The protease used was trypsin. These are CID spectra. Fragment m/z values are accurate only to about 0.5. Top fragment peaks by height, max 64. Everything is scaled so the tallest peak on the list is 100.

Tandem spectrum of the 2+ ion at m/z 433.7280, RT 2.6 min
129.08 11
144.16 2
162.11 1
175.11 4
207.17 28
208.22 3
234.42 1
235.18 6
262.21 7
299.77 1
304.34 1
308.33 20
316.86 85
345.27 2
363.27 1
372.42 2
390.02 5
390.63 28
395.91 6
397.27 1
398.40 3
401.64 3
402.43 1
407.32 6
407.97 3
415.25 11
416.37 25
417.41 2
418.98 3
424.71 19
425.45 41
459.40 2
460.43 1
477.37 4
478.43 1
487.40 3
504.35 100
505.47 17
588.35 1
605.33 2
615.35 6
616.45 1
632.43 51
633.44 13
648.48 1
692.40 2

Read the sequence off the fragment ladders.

The precursor sits at m/z 433.7280 with charge 2+, so the neutral mass is 865.441 Da.

Start at 19.018 (water plus a proton) and follow the y series from the C-terminus:
y1 175.11: +156.09 = R
y2 262.21: +87.10 = S
y4 504.35: +242.14 = tentatively E + L/I, or K/Q + N, order unknown
y5 632.43: +128.08 = K/Q
Remaining mass between the last y ion and MH+: 234.02 = an unread stretch

b ions: N-terminus first, starting mass one proton (1.007):
b(n) 235.18: +234.17 = an unread stretch
b(n) 477.37: +242.19 = tentatively E + L/I, or K/Q + N, order unknown
b(n) 605.33: +127.96 = K/Q
Final b -> MH+ less water: 243.11 = tentatively D + K/Q, or E + N, or G + W, or R + S, order unknown

Across the two ladders, b 477.37 to the complement of y 504.35: 114.26 = N

That gives <234.17>(K/Q)N(K/Q)SR; these steps do not settle the rest.

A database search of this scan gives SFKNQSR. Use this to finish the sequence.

234.17 = SF (calculated 234.100)
Total: 865.441 Da calculated, 865.441 Da from the precursor.

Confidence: 0.99
Assignments: 175.11 [y1] | 207.17 [a2] | 235.18 [b2] | 262.21 [y2] | 316.86 [y5²⁺] | 390.63 [y6²⁺] | 424.71 [precursor-H2O²⁺] | 477.37 [b4] | 478.43 [b4 M+1] | 504.35 [y4] | 505.47 [y4 M+1] | 605.33 [b5] | 615.35 [y5-NH3] | 616.45 [y5-NH3 M+1] | 632.43 [y5] | 633.44 [y5 M+1]